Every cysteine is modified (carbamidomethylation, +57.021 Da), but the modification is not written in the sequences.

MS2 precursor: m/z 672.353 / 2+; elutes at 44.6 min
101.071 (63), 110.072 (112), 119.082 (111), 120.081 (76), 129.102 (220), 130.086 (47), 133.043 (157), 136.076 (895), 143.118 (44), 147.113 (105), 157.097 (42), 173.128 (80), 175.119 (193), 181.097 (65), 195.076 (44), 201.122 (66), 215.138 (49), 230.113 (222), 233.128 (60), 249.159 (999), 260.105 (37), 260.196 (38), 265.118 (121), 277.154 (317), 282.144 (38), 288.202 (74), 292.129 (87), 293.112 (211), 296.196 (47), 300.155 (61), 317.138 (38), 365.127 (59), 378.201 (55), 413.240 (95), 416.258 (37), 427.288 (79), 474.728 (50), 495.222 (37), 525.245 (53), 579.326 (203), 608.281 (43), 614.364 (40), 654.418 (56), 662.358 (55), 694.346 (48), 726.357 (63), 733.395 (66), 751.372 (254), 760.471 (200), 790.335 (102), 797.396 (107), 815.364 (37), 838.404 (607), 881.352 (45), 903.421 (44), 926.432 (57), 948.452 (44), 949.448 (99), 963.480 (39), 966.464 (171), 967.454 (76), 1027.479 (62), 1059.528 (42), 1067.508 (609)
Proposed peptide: YEYQPFAGKIK (90%)
Modifications: none | Bonds covered: 4 of 10 | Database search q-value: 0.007 | Protein match: WD repeat-containing protein 1 (Wdr1, O88342) | Position in protein: 96-106 | Protein's organism: Mus musculus | Precursor neutral mass: 1342.691 Da
Labelled peaks: 101.071 (Imm-Q), 120.081 (Imm-F), 129.102 (y1-H2O), 130.086 (y1-NH3), 136.076 (Imm-Y), 147.113 (y1), 260.196 (y2), 265.118 (a2), 293.112 (b2), 614.364 (int. PFAGKI), 760.471 (y7)

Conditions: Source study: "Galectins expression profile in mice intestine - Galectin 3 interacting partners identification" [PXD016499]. The analysed material came from Mus musculus. Sample details: strain: C57BL/6; material: jejunum enterocytes. The protein sample was treated with trypsin for digestion. The method of fragmentation was HCD.